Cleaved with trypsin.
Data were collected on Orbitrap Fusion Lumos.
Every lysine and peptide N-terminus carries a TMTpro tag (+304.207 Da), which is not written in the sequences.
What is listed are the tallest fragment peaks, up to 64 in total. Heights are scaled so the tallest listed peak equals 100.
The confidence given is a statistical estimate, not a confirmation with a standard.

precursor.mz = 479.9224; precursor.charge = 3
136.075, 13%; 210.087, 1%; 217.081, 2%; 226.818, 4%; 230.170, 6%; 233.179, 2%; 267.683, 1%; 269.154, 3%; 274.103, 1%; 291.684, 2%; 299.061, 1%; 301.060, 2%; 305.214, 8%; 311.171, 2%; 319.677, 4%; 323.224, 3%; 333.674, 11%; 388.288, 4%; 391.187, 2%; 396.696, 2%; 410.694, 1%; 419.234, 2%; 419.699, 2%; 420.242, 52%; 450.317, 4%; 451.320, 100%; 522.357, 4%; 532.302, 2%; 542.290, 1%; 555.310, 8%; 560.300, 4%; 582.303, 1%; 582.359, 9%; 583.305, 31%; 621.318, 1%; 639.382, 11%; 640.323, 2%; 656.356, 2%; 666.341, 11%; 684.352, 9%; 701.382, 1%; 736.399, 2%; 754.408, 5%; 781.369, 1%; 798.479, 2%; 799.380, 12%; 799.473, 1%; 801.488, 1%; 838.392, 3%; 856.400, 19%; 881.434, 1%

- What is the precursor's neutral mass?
  1436.745 Da, which is the difference m/z − 1.00728 multiplied by 3.

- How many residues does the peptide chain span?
  7 residues long.

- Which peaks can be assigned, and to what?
  451.320 -> y1, 582.359 -> y2, 291.684 -> y2(2+), 639.382 -> y3, 754.408 -> y4, 420.242 -> b1, 583.305 -> b2, 684.352 -> b3, 799.380 -> b4, 856.400 -> b5, 736.399 -> y4-18, 666.341 -> b3-18, 781.369 -> b4-18, 838.392 -> b5-18, 555.310 -> a2, 656.356 -> a3, 217.081 -> internal-TD, 274.103 -> internal-TDG, 136.075 -> imm Y, 305.214 -> tag ion

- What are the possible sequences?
  DYTDGMK
Certainty: 99%
Next best: nothing close

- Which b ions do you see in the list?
  b1, b2, b3, b4 and b5.